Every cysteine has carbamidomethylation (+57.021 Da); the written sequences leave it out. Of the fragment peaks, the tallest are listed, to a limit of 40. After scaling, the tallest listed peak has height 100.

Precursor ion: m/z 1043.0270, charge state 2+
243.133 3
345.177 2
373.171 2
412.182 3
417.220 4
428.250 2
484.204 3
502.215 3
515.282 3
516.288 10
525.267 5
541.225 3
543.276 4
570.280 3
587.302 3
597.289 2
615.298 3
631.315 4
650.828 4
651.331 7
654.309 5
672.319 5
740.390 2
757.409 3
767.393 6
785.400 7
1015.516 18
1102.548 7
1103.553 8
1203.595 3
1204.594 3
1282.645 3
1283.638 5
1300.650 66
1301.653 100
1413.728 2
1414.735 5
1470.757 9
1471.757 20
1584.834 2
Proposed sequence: LESN[Deamidated]GIGLPTSPSSLDVQNR
Estimated confidence: strong, 95%
Modified residues: deamidation on N4
Calculated monoisotopic mass: 2084.0386 Da
Bonds covered: 11 of 19
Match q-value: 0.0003
From protein: Rhodanese domain-containing protein (KIW84_052980, A0A9D4WRC5)
Observed mass: 2084.039 Da
Fragment annotation: 417.22 = y3+; 516.29 = y4+; 631.32 = y5+; 1015.52 = y9+; 1102.55 = y10+; 1203.60 = y11+; 1300.65 = y12+; 650.83 = y12++; 1413.73 = y13+; 1470.76 = y14+; 243.13 = b2+; 502.22 = b5+; 615.30 = b6+; 672.32 = b7+; 785.40 = b8+; 1282.65 = y12-H2O+; 484.20 = b5-H2O+; 597.29 = b6-H2O+; 654.31 = b7-H2O+; 767.39 = b8-H2O+; 587.30 = a6+; 757.41 = a8+; 373.17 = int(SN[Deamidated]GI); 1103.55 = y10+ isotope; 1204.59 = y11+ isotope; 1301.65 = y12+ isotope

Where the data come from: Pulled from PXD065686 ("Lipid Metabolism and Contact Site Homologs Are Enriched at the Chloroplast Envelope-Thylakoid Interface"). The sample was taken from Lathyrus oleraceus. The sample: material: chloroplast membrane fraction; extract: sucrose gradient membrane fraction, in-gel tryptic digest. Digestion protease: trypsin. The peptides were measured on Orbitrap Eclipse.